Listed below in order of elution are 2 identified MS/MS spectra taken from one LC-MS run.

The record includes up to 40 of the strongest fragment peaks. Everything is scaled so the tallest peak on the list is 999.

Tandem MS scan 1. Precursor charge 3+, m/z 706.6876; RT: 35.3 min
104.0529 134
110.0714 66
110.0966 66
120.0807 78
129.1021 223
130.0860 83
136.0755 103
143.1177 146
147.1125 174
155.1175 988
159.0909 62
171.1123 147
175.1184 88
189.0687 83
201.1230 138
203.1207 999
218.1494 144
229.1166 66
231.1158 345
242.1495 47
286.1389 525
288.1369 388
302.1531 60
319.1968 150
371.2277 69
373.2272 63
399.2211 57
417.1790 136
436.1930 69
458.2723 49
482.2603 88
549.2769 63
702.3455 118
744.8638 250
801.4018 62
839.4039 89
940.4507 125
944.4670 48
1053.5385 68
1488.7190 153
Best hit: VMGLDLPSGGHLTHGYYTAK isolated at M+1 (near certain)
Bond coverage: 12 of 19 | Observed mass: 2117.041 Da (M+1 peak)
Fragment matches: y1 147.1125, y2 218.1494, y3 319.1968, y4 482.2603, y6 702.3455, y7 839.4039, y8 940.4507, y9 1053.5385, y14 1488.7190, y14(2+) 744.8638, y15(2+) 801.4018, b2 231.1158, b3 288.1369, y1-H2O 129.1021, y1-NH3 130.0860, y2-NH3 201.1230, a2 203.1207, GL-CO internal 143.1177, GL internal 171.1123, MG internal 189.0687, LD internal 229.1166, GLD internal 286.1389, MGL internal 302.1531, GLDL internal 399.2211, MGLD internal 417.1790, PSGGH internal 436.1930, PSGGHL internal 549.2769, immonium M 104.0529, immonium H 110.0714, immonium Y 136.0755

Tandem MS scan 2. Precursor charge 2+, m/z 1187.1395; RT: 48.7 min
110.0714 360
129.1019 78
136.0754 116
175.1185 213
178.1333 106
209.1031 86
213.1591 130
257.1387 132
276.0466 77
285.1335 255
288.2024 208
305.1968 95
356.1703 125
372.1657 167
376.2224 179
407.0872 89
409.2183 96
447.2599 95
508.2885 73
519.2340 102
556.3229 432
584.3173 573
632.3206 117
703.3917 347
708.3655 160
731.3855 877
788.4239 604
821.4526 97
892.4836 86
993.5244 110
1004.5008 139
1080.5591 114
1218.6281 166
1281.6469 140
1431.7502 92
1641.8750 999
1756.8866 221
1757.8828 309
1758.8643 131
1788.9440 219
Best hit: LVYAHFPINVTITN[Deamidated]GGGTVEIR isolated at M+1 (very likely)
Bond coverage: 11 of 21 | Observed mass: 2372.264 Da (M+1 peak)
Fragment matches: y1 175.1185, y2 288.2024, y8 788.4239, y10 1004.5008, y12 1218.6281, y14 1431.7502, y17 1788.9440, y20(2+) 1080.5591, b2 213.1591, b3 376.2224, b4 447.2599, b5 584.3173, b6 731.3855, a5 556.3229, a6 703.3917, AH internal 209.1031, HF-CO internal 257.1387, HF internal 285.1335, AHF internal 356.1703, YAH internal 372.1657, YAHF internal 519.2340, immonium H 110.0714, immonium Y 136.0754

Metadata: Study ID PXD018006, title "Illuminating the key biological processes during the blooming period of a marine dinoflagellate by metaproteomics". Sample species: Prorocentrum donghaiense. The sample: material: cells (field phytoplankton); setting: coastal sea, dinoflagellate bloom area; extract: tryptic peptides, high-pH reversed-phase fraction. Cleavage enzyme: trypsin. Precursors were fragmented using HCD; instrument: Q Exactive HF.